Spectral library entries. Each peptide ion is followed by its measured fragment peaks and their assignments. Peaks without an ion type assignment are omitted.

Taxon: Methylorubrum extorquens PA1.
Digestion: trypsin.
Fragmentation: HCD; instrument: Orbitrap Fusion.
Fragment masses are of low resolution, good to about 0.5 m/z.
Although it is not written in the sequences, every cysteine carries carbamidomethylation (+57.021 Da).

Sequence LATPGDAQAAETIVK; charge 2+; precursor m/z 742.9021
130.1(11) y1-NH3
147.2(23) y1
157.1(15) a2
185.2(57) b2
246.1(10) y2
286.2(39) b3
341.2(19) y3-H2O
591.5(27) y12-H2O²⁺
600.2(100) y12²⁺
642.2(66) y13-H2O²⁺
651.3(99) y13²⁺
660.4(12) y6
731.5(25) y7
732.5(13) y7 isotope
841.6(15) y8-H2O
859.5(16) y8
930.6(21) y9
931.6(12) y9 isotope
1045.7(8) y10
1102.6(29) y11
1103.7(24) y11 isotope
1199.7(14) y12
1320.7(7) b14-H2O
Posterior probability: 0.99

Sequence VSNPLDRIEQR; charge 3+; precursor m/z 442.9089
157.1(4) y1-H2O
159.1(13) a2
175.1(7) y1
187.1(5) b2
283.2(3) b3-H2O
303.1(19) y2
342.9(12) y8³⁺ or y5-NH3²⁺
351.1(25) y5²⁺
408.9(4) y6²⁺
505.2(10) y8-H2O²⁺ or y8-NH3²⁺
513.8(37) y8²⁺
545.4(5) y4
571.0(43) y9²⁺
614.6(100) y10²⁺
Posterior probability: 0.99

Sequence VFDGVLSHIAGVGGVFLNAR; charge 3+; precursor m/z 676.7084
120.1(74) imm. F
219.2(100) a2
247.1(60) b2
473.3(29) y4
548.9(13) b11²⁺
620.4(97) y5
621.5(21) y5 isotope
631.5(18) b6
699.7(29) y14²⁺
776.5(17) y7
833.5(81) y8
891.9(70) b18²⁺ or y18²⁺
989.6(39) y10
990.6(28) y10 isotope
1060.7(31) y11
Posterior probability: 0.99

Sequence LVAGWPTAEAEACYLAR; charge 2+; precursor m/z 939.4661
159.2(28) imm. W
185.2(38) a2
213.3(51) b2
228.2(46) y2-H2O
341.1(22) b4
527.3(40) b5
676.4(73) y12²⁺
882.6(18) y7
930.4(30) parent-H2O²⁺
953.6(20) y8
1082.5(24) y9
1153.6(26) y10
1254.6(20) y11
1351.8(100) y12
1352.7(48) y12 isotope
Posterior probability: 0.99

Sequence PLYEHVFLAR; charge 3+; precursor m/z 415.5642
110.2(23) imm. H
120.1(21) imm. F
136.2(21) imm. Y
157.1(8) y1-H2O
175.1(28) y1
183.2(43) a2
211.1(16) b2
228.1(6) y2-H2O
246.2(12) y2
320.6(25) b5²⁺
359.1(39) y3
360.2(8) y3 isotope
371.6(31) y6²⁺
374.2(5) b3
436.3(8) y7²⁺
503.3(14) b4
506.4(100) y4
507.4(27) y4 isotope
517.8(14) y8²⁺
574.7(21) y9²⁺
605.4(55) y5
606.4(16) y5 isotope
742.6(22) y6
871.6(8) y7
Posterior probability: 0.99